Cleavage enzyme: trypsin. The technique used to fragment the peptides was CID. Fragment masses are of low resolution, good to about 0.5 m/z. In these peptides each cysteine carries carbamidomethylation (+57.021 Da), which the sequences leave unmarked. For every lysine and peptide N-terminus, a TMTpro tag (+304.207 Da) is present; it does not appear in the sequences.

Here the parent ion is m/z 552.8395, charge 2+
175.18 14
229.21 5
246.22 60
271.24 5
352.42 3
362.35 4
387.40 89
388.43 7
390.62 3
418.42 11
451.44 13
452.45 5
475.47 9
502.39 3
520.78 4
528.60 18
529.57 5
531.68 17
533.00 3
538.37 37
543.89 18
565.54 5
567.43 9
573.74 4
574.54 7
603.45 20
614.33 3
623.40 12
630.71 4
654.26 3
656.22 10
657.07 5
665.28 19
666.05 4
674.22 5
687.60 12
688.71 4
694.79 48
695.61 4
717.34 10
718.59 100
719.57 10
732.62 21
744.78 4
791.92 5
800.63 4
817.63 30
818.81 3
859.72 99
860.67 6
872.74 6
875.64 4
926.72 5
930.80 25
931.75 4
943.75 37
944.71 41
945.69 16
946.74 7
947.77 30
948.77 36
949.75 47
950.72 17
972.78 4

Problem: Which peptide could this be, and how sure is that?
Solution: LGVLGDAR [0.85]

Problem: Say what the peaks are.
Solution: 175.18: y1, 229.21: y2-17, 246.22: y2, 390.62: a1, 418.42: y4 or b1, 475.47: b2, 531.68: y5, 543.89: precursor-18(2+), 574.54: b3, 630.71: y6, 687.60: y7 or b4, 744.78: b5, 859.72: b6, 860.67: b6 13C, 930.80: b7, 931.75: b7 13C

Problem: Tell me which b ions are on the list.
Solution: b2, b3, b5, b6 and b7.

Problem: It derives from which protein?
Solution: Arf-GAP with GTPase, ANK repeat and PH domain-containing protein 2 (AGAP2, Q99490), residues 409 to 416.

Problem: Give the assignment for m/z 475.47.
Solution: The m/z 475.47 peak is b2, meaning the first 2 residues (LG), charge 1+.

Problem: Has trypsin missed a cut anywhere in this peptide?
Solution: None present.